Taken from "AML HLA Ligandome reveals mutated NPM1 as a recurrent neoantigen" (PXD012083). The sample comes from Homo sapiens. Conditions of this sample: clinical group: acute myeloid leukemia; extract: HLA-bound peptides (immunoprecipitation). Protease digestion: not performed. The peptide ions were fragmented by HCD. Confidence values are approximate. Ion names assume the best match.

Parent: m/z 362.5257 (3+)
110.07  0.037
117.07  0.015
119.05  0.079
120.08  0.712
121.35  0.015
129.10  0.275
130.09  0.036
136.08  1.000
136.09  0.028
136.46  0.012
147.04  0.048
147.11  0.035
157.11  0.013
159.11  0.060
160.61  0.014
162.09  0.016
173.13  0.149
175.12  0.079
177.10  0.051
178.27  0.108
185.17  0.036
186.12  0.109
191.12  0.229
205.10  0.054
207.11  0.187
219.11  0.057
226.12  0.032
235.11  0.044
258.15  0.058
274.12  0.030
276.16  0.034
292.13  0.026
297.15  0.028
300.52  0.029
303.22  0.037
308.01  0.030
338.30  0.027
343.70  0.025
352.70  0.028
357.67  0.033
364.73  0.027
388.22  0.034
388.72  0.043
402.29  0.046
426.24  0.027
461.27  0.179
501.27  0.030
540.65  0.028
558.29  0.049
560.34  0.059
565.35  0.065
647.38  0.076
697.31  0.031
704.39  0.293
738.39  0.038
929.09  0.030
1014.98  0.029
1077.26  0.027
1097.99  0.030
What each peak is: 147.11 is y1 +K | 276.16 is y2 +E | 461.27 is y4 +GK | 560.34 is y5 +V | 647.38 is y6 +S | 704.39 is y7 +G | 352.70 is y7++ | 426.24 is y8++ +F | 235.11 is b2 +YA | 129.10 is y1-H2O | 130.09 is y1-NH3 | 258.15 is y2-H2O | 343.70 is y7-H2O++ | 207.11 is a2 | 177.10 is int. FG-CO | 186.12 is int. GK | 191.12 is int. AF-CO | 205.10 is int. FG | 219.11 is int. AF | 120.08 is Imm-F | 136.08 is Imm-Y
Rank 1: YAFGSVGKEK
Estimated probability: 99%
Mods: none
Molecular formula: C50H76N12O15
Bonds covered: 7 of 9
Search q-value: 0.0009
Measured neutral mass: 1084.555 Da
Order taken from the database: Y1-A2, G7-K8